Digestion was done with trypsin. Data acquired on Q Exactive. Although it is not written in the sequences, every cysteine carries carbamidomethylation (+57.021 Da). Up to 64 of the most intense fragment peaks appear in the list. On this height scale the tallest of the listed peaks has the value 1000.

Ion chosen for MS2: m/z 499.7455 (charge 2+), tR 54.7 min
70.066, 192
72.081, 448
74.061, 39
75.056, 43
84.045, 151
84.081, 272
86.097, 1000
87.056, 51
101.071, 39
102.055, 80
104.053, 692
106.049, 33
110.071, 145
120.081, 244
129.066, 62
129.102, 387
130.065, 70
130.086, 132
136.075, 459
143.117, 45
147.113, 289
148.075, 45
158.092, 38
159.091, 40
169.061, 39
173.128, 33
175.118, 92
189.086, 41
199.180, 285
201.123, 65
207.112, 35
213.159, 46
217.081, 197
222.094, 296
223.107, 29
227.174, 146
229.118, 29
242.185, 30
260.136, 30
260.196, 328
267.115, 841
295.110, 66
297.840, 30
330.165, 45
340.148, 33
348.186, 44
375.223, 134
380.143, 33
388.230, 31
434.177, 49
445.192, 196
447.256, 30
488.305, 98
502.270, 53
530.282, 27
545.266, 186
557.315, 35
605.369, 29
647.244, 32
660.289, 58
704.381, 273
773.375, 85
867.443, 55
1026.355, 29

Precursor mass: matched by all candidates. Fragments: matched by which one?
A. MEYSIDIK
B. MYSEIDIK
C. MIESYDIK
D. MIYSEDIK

Option B.

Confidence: 0.99
Labelled peaks: 86.097: L/I immonium | 267.115: a2 | 104.053: M immonium | 136.075: Y immonium | 129.102: y1-H2O | 260.196: y2 | 147.113: y1 | 704.381: y6 | 84.081: K-NH3 immonium | 217.081: int SE | 445.192: int SEID | 84.045: E-H2O immonium | 375.223: y3 | 130.086: y1-NH3 | 488.305: y4 | 102.055: E immonium | 295.110: b2 | 201.123: int ID-CO | 867.443: y7 | 330.165: int SEI | 189.086: int SE-CO | 380.143: int YSE | 242.185: y2-H2O | 229.118: int ID